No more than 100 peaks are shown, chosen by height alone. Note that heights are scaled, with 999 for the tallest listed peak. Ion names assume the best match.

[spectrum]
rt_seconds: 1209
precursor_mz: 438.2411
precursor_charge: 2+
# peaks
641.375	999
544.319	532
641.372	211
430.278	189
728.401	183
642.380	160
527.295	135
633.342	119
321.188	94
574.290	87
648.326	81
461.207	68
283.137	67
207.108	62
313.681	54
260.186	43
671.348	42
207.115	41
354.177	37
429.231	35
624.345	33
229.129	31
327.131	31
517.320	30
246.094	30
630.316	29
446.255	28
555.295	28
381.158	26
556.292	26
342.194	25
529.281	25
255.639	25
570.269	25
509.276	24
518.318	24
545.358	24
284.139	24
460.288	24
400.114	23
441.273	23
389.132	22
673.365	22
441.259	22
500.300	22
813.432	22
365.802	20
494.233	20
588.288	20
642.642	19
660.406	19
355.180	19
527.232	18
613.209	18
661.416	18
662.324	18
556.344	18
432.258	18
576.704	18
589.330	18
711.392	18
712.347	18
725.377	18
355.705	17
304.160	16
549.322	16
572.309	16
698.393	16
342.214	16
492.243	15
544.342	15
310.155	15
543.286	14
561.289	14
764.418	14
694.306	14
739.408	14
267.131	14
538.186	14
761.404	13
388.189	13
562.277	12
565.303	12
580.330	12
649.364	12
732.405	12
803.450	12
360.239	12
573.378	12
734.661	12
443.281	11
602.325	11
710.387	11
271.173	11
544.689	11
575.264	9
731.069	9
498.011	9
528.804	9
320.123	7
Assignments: 544.319 [y(5)], 641.372 [y(6)], 430.278 [y(4)], 728.401 [y(7)], 642.380 [y(6) 13C], 527.295 [y(5)-NH3], 321.188 [y(6) 2+], 207.115 [a(2)], 354.177 [internal PNAA], 429.231 [precursor-H2O 2+], 624.345 [y(6)-NH3], 570.269 [b(6)-H2O], 588.288 [b(6)], 355.180 [internal PNAA 13C], 711.392 [y(7)-NH3], 355.705 [y(7)-H2O 2+], 304.160 [a(3)], 342.214 [y(3)-NH3], 710.387 [y(7)-H2O], 271.173 [y(2)-NH3]
Match: FSPNAAIR
How sure: 0.99
PTMs: none; Molecular formula: C39H62N12O11; Intensity explained: 38%; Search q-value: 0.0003; Source protein: Leu/Ile/Val-binding protein homolog 4 (BruAb2_0024, Q57A58); Residues: 151-158; Neutral mass: 874.468 Da

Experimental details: The sample analysed here came from Brucella abortus. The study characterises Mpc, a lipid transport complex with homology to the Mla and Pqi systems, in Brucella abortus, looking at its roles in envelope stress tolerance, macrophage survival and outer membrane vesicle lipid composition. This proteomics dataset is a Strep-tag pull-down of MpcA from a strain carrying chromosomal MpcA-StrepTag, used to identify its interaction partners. Recorded for this sample: material: cell lysate; extract: Strep-tag affinity pull-down of MpcA (MagStrep XT beads). Peptides were produced with trypsin as the protease. Acquisition was done on timsTOF Pro.